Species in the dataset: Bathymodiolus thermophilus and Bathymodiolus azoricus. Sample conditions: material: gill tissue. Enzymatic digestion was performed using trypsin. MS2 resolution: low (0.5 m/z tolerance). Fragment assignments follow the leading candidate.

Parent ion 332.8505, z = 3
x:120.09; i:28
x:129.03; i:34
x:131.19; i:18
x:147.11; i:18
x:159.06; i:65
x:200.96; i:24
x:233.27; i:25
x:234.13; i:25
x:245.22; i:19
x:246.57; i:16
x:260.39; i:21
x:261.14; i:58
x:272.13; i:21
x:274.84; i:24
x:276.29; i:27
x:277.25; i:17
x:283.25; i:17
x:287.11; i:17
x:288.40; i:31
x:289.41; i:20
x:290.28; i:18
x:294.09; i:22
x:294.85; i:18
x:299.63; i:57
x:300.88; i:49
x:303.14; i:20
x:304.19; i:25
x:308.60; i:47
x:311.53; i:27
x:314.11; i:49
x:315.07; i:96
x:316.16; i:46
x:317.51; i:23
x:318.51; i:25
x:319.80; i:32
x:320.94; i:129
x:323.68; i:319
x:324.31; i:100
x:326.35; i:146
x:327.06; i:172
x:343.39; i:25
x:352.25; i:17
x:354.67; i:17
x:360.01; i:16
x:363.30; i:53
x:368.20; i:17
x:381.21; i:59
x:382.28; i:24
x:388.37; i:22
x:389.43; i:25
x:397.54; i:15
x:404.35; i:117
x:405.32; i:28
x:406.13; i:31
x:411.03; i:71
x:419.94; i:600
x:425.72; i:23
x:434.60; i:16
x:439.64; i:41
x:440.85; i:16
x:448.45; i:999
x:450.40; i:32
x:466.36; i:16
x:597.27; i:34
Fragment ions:
| m/z | ion |
|---|---|
| 381.21 | y3 |
| 597.27 | y5 |
| 419.94 | y7(2+) |
| 448.45 | y8(2+) |
| 159.06 | b2 |
| 272.13 | b3 |
| 327.06 | prec-H2O(3+) |
| 120.09 | imm. F |
Sequence: TGLKSEFSK
Match probability: 99%
Close rivals: -
Chemical formula: C44H73N11O15
Error: +0.9 ppm
Share of listed intensity explained: 46%
Bond coverage: 5 of 8